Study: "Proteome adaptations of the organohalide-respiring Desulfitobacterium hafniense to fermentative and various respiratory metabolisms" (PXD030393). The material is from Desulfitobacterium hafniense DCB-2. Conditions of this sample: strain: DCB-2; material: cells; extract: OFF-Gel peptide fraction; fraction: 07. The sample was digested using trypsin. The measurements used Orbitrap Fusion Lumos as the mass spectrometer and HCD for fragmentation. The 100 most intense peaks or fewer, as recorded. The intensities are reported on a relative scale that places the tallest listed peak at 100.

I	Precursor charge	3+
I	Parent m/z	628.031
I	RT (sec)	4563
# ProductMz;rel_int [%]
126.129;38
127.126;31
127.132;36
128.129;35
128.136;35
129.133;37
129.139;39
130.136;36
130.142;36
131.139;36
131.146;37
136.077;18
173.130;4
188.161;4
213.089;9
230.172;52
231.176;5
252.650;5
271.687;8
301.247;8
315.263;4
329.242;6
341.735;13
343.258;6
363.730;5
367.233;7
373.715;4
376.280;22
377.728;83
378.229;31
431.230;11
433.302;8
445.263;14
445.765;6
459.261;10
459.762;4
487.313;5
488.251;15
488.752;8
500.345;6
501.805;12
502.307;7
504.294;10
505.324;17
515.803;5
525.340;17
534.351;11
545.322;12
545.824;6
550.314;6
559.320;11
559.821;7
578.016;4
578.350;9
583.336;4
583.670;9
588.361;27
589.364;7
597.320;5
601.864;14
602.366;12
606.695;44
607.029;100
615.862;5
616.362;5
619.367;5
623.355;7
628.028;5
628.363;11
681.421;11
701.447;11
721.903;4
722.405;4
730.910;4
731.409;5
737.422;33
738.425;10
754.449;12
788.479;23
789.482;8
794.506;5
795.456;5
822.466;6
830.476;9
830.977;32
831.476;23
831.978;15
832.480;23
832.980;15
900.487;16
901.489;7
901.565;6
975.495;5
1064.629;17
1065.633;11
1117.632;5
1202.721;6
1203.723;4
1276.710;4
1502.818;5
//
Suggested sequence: (+229.16)-VGRPDYISLM(+15.99)EK(+229.16) - probable, 90%
Modified residues: a TMT 6/10/11-plex tag on the N-terminus, oxidation on M10 and a TMT 6/10/11-plex tag on K12
Calculated monoisotopic mass: 1881.0436 Da
Protein: Trk system potassium uptake protein TrkA (Dhaf_2907, B8FYK7)
Protein positions: 326-337
Protein's organism: Desulfitobacterium hafniense
Order not shown by the fragments: G2-R3, P4-D5
Marked peaks: tag reporter 126.129; tag reporter 127.126; tag reporter 127.132; tag reporter 128.129; tag reporter 128.136; tag reporter 129.133; tag reporter 129.139; tag reporter 130.136; tag reporter 130.142; tag reporter 131.139; tag reporter 131.146; imm. Y 136.077; cleaved tag 230.172; cleaved tag M+1 231.176; b3++ 271.687; a1 301.247; b1 329.242; y1 376.280; b5++ 377.728; b5++ M+1 378.229; b6++ 459.261; b6++ M+1 459.762; y2-H2O 487.313; y2 505.324; b7++ 515.803; b3-NH3 525.340; b8-H2O++ 550.314; b8++ 559.320; b8++ M+1 559.821; y3-CH4SO 588.361; y3-CH4SO M+1 589.364; prec-CH4SO+++ 606.695; b9++ 615.862; b9++ M+1 616.362; prec+++ 628.028; prec+++ M+1 628.363; y4-CH4SO 701.447; b5-NH3 737.422; b5-NH3 M+1 738.425; b5 754.449; y5-CH4SO 788.479; y5-CH4SO M+1 789.482; b6-NH3 900.487; b6-NH3 M+1 901.489; y6-CH4SO 901.565; y7-CH4SO 1064.629; y7-CH4SO M+1 1065.633; b8 1117.632; y9-CH4SO 1276.710